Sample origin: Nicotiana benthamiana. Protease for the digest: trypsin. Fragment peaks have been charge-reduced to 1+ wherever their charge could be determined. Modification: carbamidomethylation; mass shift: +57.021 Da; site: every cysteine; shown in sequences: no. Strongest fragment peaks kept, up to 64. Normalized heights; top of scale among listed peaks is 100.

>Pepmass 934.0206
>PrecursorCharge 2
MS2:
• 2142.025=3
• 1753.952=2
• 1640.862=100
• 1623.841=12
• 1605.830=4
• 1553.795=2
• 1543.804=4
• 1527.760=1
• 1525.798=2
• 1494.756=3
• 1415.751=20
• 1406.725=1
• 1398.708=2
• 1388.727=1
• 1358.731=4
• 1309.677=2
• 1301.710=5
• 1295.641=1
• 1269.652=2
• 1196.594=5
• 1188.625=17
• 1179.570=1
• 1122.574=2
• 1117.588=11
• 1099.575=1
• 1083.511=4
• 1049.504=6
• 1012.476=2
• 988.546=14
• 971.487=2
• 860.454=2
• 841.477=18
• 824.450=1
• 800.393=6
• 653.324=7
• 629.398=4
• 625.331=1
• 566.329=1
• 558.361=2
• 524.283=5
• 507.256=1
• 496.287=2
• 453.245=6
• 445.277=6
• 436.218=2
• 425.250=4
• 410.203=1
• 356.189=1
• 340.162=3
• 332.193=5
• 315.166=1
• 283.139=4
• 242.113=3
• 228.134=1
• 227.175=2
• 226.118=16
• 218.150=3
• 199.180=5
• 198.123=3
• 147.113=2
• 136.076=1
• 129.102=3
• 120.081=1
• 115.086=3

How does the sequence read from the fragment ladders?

The precursor's neutral mass is 1866.027 Da, given m/z 934.0206 and charge 2+.

y series, read from the C-terminus, beginning at water plus a proton (19.018):
y1 147.113: +128.095 = K
y2 218.150: +71.037 = A
y3 332.193: +114.043 = N
y4 445.277: +113.084 = L/I
y5 558.361: +113.084 = L/I
y6 629.398: +71.037 = A
y8 841.477: +212.079 = a gap consistent with D + P
y9 988.546: +147.069 = F
y10 1117.588: +129.042 = E
y11 1188.625: +71.037 = A
y12 1301.710: +113.085 = L/I
y13 1358.731: +57.021 = G
y14 1415.751: +57.020 = G
y15 1543.804: +128.053 = Q
y16 1640.862: +97.058 = P
y17 1753.952: +113.090 = L/I
MH+ exceeds the last y ion by 113.08, corresponding to L/I

b series (read from the N-terminus; start 1.007, a proton):
b2 227.175: +226.168 = a gap consistent with L/I + L/I
b 566.329: +339.154 = a gap, not read here
b 1309.677: +743.348 = a gap, not read here

Result: LLPQGGLAEF(212.079 Da)ALLNAK, incomplete where a mass is shown. L is written for L/I.

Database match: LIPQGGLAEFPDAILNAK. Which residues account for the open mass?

The gap of 212.079 is PD, calculated 212.080.
Calculated mass 1866.025 Da; observed 1866.027 Da.

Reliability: 0.99
Peak identities:
* 147.113 = y1
* 218.150 = y2
* 332.193 = y3
* 445.277 = y4
* 558.361 = y5
* 629.398 = y6
* 841.477 = y8
* 988.546 = y9
* 1117.588 = y10
* 1188.625 = y11
* 1301.710 = y12
* 1358.731 = y13
* 1415.751 = y14
* 1543.804 = y15
* 1640.862 = y16
* 1753.952 = y17
* 227.175 = b2
* 566.329 = b6
* 1309.677 = b13
* 129.102 = y1-H2O
* 315.166 = y3-NH3
* 824.450 = y8-NH3
* 1099.575 = y10-H2O
* 1525.798 = y15-H2O
* 1623.841 = y16-NH3
* 199.180 = a2
* 198.123 = int PQ-CO
* 226.118 = int PQ
* 228.134 = int LN
* 283.139 = int PQG
* 340.162 = int PQGG
* 453.245 = int PQGGL
* 524.283 = int PQGGLA
* 120.081 = imm(F)